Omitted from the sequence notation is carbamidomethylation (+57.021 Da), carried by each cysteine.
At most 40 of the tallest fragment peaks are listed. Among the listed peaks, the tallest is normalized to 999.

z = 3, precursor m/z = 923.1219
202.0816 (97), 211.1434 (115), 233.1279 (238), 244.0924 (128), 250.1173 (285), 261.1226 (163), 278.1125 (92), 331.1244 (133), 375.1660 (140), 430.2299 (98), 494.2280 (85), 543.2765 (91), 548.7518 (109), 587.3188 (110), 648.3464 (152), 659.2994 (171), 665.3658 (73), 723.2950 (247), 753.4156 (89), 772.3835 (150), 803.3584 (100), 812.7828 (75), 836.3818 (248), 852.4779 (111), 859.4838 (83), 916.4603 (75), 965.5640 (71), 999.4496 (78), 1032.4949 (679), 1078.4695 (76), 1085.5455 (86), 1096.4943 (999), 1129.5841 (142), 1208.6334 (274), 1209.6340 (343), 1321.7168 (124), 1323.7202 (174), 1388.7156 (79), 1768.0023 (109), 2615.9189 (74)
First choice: NYPIVLSNEVLSNEVPYLGGDAEM[+15.9949]K, 90%
Modifications: oxidation on M24
Molecular formula: C122H191N29O42S
Calculated monoisotopic mass: 2766.3422 Da
Precursor error: +0.6 ppm
Cleavages seen: 9 of 24
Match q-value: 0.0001
Protein's organism: Sparus aurata
Precursor neutral mass: 2766.344 Da
Peak labels: internal GDA 244.0924; a2 250.1173; b2 278.1125; internal SNE 331.1244; b3 375.1660; y4-CH4SO 430.2299; y4 494.2280; y10++ 548.7518; b5 587.3188; y7-CH4SO 659.2994; y7 723.2950; y8-CH4SO 772.3835; y8 836.3818; y9 999.4496; y10-CH4SO 1032.4949; y10 1096.4943; b10 1129.5841

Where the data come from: In terms of species, the sample is from Sparus aurata. Experimental condition: material: skin mucus; treatment: hypoxia. Digested with trypsin. Recorded on Q Exactive.